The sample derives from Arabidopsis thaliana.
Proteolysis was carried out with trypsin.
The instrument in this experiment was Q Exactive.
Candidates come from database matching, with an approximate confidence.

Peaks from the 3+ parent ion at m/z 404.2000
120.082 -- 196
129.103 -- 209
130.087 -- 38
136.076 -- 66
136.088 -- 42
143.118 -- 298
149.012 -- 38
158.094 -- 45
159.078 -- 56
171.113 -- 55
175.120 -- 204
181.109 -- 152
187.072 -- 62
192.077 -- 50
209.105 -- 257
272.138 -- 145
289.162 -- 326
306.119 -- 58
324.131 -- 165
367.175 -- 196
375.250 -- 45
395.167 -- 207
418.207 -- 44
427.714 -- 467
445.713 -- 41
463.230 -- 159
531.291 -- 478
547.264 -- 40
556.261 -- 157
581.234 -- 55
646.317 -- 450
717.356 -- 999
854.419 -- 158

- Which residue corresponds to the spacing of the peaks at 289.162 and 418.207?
  Between the peaks lies a gap of 129.045, matching glutamate (E), for which the residue mass is 129.043.

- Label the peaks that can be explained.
  - y1+, 175.120
- y2+, 289.162
- y3+, 418.207
- y4+, 531.291
- y5+, 646.317
- y6+, 717.356
- y7+, 854.419
- y7++, 427.714
- y8++, 463.230
- y10++, 556.261
- b2+, 171.113
- y1-NH3+, 158.094
- y2-NH3+, 272.138
- b6-H2O+, 547.264
- a2+, 143.118
- int AD-CO, 159.078
- int AH-CO, 181.109
- int AD, 187.072
- int AH, 209.105
- int DAH, 324.131
- int ADAH, 395.167

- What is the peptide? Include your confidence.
  VADAHADLENR, probability 0.99

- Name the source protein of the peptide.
  Probable quinone oxidoreductase (At5g61510, A0A5S9YGR8), residues 386 to 396 (shared; other genes: 2).